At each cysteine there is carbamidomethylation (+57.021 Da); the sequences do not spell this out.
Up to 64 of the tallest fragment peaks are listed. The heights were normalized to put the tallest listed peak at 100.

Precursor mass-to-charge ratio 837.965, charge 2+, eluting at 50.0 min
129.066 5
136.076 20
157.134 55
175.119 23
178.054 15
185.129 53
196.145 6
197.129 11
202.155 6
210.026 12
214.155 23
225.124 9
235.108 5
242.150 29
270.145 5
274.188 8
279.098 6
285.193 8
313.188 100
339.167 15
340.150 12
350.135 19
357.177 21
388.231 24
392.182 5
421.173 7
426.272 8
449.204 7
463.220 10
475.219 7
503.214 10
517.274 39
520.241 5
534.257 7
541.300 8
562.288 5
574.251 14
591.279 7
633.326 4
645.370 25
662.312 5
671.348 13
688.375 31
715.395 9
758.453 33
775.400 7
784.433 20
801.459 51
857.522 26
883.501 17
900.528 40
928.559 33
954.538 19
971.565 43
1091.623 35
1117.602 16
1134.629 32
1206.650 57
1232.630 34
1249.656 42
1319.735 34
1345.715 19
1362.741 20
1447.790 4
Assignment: ALQIDYAVLK[Carbamyl]ENVR
Certainty: 90%
Modified residues: carbamylation on K10 | Molecular formula: C74H123N21O23 | Backbone bonds with an ion: 12 of 13 | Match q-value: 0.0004 | Species: Candidatus Nitrospira
Ions assigned: 313.188: b3; 157.134: a2; 185.129: b2; 801.459: y6; 971.565: y8; 1249.656: y10; 900.528: y7; 517.274: y4; 1232.630: y10-NH3; 1134.629: y9; 688.375: y5; 242.150: internal LQ; 388.231: y3; 175.119: y1; 214.155: internal LQ-CO; 357.177: internal QID; 1362.741: y11; 136.076: imm Y; 784.433: y6-NH3; 1345.715: y11-NH3; 350.135: internal DYA; 954.538: y8-NH3; 883.501: y7-NH3; 1117.602: y9-NH3; 671.348: y5-NH3; 463.220: internal IDYA; 541.300: b5; 426.272: b4; 285.193: a3; 274.188: y2; 775.400: b7; 449.204: internal DYAV; 279.098: internal DY; 392.182: internal IDY; 235.108: internal YA; 520.241: internal QIDY

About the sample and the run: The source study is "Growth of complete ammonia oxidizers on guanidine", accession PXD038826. Source organism: Candidatus Nitrospira inopinata. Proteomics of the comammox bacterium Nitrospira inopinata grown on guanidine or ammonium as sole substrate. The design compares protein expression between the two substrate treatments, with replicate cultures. Cleavage enzyme: trypsin. Spectra were acquired by HCD fragmentation; the instrument was Q Exactive HF.